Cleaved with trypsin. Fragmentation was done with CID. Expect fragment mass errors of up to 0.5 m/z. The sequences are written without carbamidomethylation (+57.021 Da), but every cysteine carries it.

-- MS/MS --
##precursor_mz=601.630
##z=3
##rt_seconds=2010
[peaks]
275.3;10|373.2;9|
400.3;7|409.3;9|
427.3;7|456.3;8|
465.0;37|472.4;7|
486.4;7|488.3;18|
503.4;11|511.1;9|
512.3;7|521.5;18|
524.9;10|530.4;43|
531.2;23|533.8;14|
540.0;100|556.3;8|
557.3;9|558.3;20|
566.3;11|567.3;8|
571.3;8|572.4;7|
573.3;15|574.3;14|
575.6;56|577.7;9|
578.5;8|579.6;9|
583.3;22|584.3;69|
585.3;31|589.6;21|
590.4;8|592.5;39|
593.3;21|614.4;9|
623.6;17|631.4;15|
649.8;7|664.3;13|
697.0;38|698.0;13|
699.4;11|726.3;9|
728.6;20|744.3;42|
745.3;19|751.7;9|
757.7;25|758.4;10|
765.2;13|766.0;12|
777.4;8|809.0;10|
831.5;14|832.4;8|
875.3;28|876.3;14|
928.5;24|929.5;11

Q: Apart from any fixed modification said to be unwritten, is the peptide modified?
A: No, none to report.

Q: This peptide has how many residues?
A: 16 residues long.

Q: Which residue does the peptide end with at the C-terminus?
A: K = lysine.

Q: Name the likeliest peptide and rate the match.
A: ADSHFADMPSLQVEKK
Match confidence: confident
Other candidates: -

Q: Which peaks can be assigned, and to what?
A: 275.3 y(2), 465.0 y(8)(2+) or y(12)(3+), 503.4 y(4), 530.4 y(9)(2+) or b(10)(2+), 540.0 y(14)(3+), 558.3 b(5), 623.6 y(11)(2+), 631.4 y(5), 697.0 y(12)(2+), 726.3 b(7)-H2O, 744.3 b(7), 745.3 b(7) iso1, 809.0 y(14)(2+), 831.5 y(7), 832.4 y(7) iso1, 875.3 b(8), 876.3 b(8) iso1, 928.5 y(8), 929.5 y(8) iso1

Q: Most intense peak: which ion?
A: The ion y(14)(3+) accounts for m/z 540.0: the last 14 residues (SHFADMPSLQVEKK), charge 3+.

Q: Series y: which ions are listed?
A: y2, y4, y5, y7, y8, y11, y12 and y14.

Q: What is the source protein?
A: Uncharacterized protein (CHLRE_11g478800v5, A0A2K3D8I4), residues 239 to 254.